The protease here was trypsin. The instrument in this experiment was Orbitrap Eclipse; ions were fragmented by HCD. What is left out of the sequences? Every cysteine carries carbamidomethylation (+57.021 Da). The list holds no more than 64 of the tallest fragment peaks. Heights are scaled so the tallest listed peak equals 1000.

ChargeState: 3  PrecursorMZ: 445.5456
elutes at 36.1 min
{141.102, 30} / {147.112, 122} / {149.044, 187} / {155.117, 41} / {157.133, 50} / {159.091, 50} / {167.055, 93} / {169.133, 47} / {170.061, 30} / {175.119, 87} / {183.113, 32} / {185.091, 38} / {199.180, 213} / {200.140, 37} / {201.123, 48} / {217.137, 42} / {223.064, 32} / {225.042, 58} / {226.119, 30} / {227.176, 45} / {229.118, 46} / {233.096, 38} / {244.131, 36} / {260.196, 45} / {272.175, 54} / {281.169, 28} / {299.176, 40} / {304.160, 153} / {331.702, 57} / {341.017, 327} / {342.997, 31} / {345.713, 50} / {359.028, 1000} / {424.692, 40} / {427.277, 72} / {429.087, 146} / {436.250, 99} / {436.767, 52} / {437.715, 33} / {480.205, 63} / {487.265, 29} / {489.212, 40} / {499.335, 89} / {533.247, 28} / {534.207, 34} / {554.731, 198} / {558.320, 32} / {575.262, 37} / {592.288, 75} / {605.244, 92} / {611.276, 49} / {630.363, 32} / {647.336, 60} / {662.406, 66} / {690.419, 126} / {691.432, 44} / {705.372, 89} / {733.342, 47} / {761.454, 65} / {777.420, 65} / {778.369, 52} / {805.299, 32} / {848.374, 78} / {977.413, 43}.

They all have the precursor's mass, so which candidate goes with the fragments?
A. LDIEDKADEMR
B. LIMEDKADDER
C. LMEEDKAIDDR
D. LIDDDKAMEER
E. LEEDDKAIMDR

B, sequence LIMEDKADDER. Matched fragment ions of the b and y series: 3 for A, 13 for B, 2 for C, 5 for D and 2 for E.

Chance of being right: 99%
Ion assignments: 199.180 -> a2, 554.731 -> y9(2+), 304.160 -> y2, 605.244 -> y5, 175.119 -> y1, 848.374 -> y7, 480.205 -> y8-18(2+), 611.276 -> y10(2+), 733.342 -> y6, 227.176 -> b2, 977.413 -> y8, 489.212 -> y8(2+), 424.692 -> y7(2+), 534.207 -> y4, 487.265 -> b4